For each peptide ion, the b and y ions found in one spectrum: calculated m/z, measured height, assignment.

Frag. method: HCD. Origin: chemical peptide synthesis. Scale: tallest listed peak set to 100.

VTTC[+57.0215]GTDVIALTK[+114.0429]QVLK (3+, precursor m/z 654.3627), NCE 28
147.113 22 y1
201.123 57 b2
260.197 17 y2
359.265 8 y3
415.758 13 y6(2+)
462.202 3 b4
472.300 21 y7(2+)
487.324 16 y4
507.819 15 y8(2+)
721.932 3 y12(2+)
729.462 33 y5
735.298 20 b7
737.882 3 b13(2+)
750.443 26 y13(2+)
830.509 100 y6
834.366 26 b8
851.446 5 b15(2+)
880.982 91 y15(2+)
931.506 37 y16(2+)
943.594 60 y7
947.450 10 b9
1014.631 89 y8
1018.487 11 b10
1127.715 30 y9
1226.783 5 y10
1341.810 4 y11
1499.879 4 y13

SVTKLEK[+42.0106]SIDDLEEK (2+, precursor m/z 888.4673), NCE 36
147.113 56 y1
187.108 100 b2
276.155 90 y2
288.155 40 b3
405.198 45 y3
416.250 10 b4
518.282 79 y4
529.334 65 b5
633.309 74 y5
658.377 35 b6
744.893 9 y12(2+)
748.336 66 y6
828.483 22 b7
861.420 31 y7
948.452 92 y8
1118.558 58 y9
1247.600 57 y10
1258.652 32 b11
1360.684 55 y11
1488.779 8 y12

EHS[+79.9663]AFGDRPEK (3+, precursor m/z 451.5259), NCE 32
147.113 50 y1
187.108 2 y3(2+)
265.158 33 y4(2+)
267.109 51 b2
276.155 6 y2
322.672 4 y5(2+)
351.182 26 y6(2+)
373.208 22 y3
424.717 43 y7(2+)
434.107 5 b3
460.235 15 y8(2+)
505.144 4 b4
529.309 16 y4
539.211 10 b9(2+)
543.734 6 y9(2+)
603.732 14 b10(2+)
612.264 2 y10(2+)
644.336 21 y5
701.358 100 y6
848.426 22 y7
919.463 4 y8

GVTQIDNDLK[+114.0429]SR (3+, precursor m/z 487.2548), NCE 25
157.097 38 b2
175.119 6 y1
252.648 6 y3(2+)
258.145 14 b3
262.151 44 y2
309.190 12 y4(2+)
366.704 6 y5(2+)
386.203 5 b4
423.725 9 y6(2+)
481.239 41 y7(2+)
504.289 77 y3
537.781 55 y8(2+)
601.810 14 y9(2+)
617.373 24 y4
643.323 11 b11(2+)
652.334 100 y10(2+)
732.400 16 y5
843.384 8 b8
846.443 16 y6
961.470 49 y7
1074.554 45 y8

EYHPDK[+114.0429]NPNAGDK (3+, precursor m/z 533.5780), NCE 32
147.113 9 y1
262.140 5 y2
301.151 49 y6(2+)
319.161 15 y3
390.198 32 y4
430.172 28 b3
442.698 2 b6(2+)
479.241 2 y8(2+)
499.720 2 b7(2+)
504.241 25 y5
548.246 2 b8(2+)
585.281 23 y10(2+)
601.294 100 y6
605.268 1 b9(2+)
642.252 8 b5
653.810 5 y11(2+)
715.337 9 y7
735.342 2 y12(2+)
884.390 9 b6
998.433 8 b7
1072.502 2 y9
1169.555 1 y10

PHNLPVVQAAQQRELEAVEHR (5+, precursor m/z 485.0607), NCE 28
156.593 2 y2(2+)
175.119 14 y1
231.627 6 b4(2+)
235.119 19 b2
270.648 6 y4(2+)
280.153 44 b5(2+)
306.167 9 y5(2+)
312.178 28 y2
329.687 10 b6(2+)
349.162 19 b3
370.688 3 y6(2+)
379.221 6 b7(2+)
422.890 2 y10(3+)
441.220 28 y3
443.251 2 b8(2+)
462.246 100 b4
465.576 6 y11(3+)
489.255 12 y12(3+)
512.934 22 y13(3+)
540.289 22 y4
555.620 10 y14(3+)
559.299 14 b5
561.309 5 b15(3+)
569.802 11 y9(2+)
588.643 6 y15(3+)
604.323 1 b16(3+)
611.326 30 y5
633.831 24 y10(2+)
642.346 3 b12(2+)
654.017 2 y17(3+)
658.367 78 b6
697.860 27 y11(2+)
733.379 42 y12(2+)
740.369 19 y6
757.436 10 b7
768.898 78 y13(2+)
832.927 16 y14(2+)
853.453 3 y7
882.461 3 y15(2+)

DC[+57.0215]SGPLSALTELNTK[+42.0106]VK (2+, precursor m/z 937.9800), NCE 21
147.113 9 y1
246.181 17 y2
276.065 7 b2
416.287 9 y3
517.334 15 y4
630.255 37 b6
631.377 35 y5
717.287 44 b7
728.424 62 y13(2+)
744.461 46 y6
756.935 37 y14(2+)
788.324 40 b8
800.451 52 y15(2+)
873.504 53 y7
901.408 53 b9
974.552 100 y8
1002.456 28 b10
1087.636 93 y9
1131.499 18 b11
1158.673 86 y10
1244.583 18 b12
1245.705 76 y11
1358.626 7 b13
1455.842 25 y13
1512.863 9 y14

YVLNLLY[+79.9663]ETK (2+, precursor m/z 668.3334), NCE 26
147.113 3 y1
248.160 6 y2
263.139 75 b2
376.223 12 b3
377.203 3 y3
423.704 2 y6(2+)
480.726 2 y7(2+)
490.266 11 b4
537.268 21 y8(2+)
586.802 3 y9(2+)
603.350 10 b5
620.233 29 y4
716.434 2 b6
733.317 52 y5
846.401 32 y6
960.444 59 y7
1073.528 100 y8
1172.596 6 y9

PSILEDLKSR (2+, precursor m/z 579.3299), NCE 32
175.119 9 y1
185.092 55 b2
262.151 9 y2
298.176 40 b3
374.203 2 y6(2+)
390.246 9 y3
411.260 8 b4
430.745 14 y7(2+)
487.287 18 y8(2+)
503.330 31 y4
530.803 25 y9(2+)
540.303 4 b5
618.357 38 y5
655.330 6 b6
747.400 79 y6
860.484 100 y7
973.568 41 y8
983.541 1 b9
1060.600 51 y9

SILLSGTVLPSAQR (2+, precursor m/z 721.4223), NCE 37
175.119 22 y1
201.123 100 b2
303.178 3 y2
314.207 55 b3
374.215 3 y3
427.292 3 b4
436.253 2 y8(2+)
461.247 4 y4
514.324 3 b5
558.299 89 y5
571.345 1 b6
671.383 49 y6
672.393 12 b7
770.452 26 y7
771.461 9 b8
871.500 18 y8
928.521 50 y9
1015.553 90 y10
1128.637 29 y11
1241.721 7 y12